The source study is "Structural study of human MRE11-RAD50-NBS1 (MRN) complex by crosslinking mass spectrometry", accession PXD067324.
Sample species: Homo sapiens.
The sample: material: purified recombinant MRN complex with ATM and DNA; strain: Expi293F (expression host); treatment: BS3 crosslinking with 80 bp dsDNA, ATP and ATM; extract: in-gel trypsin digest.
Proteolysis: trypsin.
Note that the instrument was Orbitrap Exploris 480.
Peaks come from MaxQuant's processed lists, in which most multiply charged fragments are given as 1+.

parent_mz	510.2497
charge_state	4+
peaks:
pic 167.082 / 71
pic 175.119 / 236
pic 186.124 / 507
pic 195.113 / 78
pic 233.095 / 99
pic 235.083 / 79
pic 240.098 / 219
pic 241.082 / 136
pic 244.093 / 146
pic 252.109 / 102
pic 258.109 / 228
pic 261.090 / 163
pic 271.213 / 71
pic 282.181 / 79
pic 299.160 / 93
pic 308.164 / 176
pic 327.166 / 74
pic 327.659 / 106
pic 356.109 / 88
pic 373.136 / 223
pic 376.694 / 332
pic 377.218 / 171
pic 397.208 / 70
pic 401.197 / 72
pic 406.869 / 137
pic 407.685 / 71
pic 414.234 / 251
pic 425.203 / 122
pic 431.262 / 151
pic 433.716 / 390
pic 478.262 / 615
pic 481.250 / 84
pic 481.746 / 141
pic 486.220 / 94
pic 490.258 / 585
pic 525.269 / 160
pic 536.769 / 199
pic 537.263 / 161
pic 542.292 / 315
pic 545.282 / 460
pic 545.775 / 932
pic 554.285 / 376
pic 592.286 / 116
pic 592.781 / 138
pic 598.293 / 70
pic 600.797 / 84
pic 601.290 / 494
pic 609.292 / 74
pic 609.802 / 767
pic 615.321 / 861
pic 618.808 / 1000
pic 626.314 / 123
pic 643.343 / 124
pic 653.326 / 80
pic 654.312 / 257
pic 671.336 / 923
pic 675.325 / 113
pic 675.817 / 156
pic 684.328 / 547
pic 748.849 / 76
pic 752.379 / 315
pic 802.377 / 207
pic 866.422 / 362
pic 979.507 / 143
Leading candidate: K[+57.0215]LDQEMEQLNHHTTTR [80%]; or [+57.0215]-KLDQEMEQLNHHTTTR [10%]
Species: Homo sapiens
Precursor neutral mass: 2036.970 Da
Annotation for the first candidate: 618.81 -> y10++ | 545.78 -> y9-NH3++ | 671.34 -> b5+ | 615.32 -> y5+ | 609.80 -> y10-H2O++ | 478.26 -> y4+ | 490.26 -> y8++ | 684.33 -> y11++ | 545.28 -> y9-H2O++ | 433.72 -> y7++ | 554.29 -> y9++ | 866.42 -> y7+ | 376.69 -> y6++ | 542.29 -> b4+ | 752.38 -> y6+ | 654.31 -> b5-NH3+ | 414.23 -> b3+ | 175.12 -> y1+ | 258.11 -> QE internal | 373.14 -> DQE internal | 240.10 -> QE-H2O internal | 802.38 -> b6+ | 308.16 -> y5++ | 377.22 -> y3+ | 261.09 -> EM internal | 525.27 -> b4-NH3+ | 675.82 -> y11-NH3++ | 244.09 -> DQ internal | 979.51 -> y8+ | 481.75 -> y8-NH3++ | 643.34 -> a5+ | 425.20 -> y7-NH3++ | 675.33 -> y11-H2O++ | 327.66 -> b5-NH3++ | 252.11 -> NH internal | 233.10 -> EM-CO internal | 486.22 -> LDQE internal | 299.16 -> y5-H2O++ | 481.25 -> y8-H2O++ | 653.33 -> b5-H2O+ | 282.18 -> b2-NH3+ | 748.85 -> y12++ | 327.17 -> b5-H2O++ | 271.21 -> a2+ | 598.29 -> y5-NH3+ | 397.21 -> b3-NH3+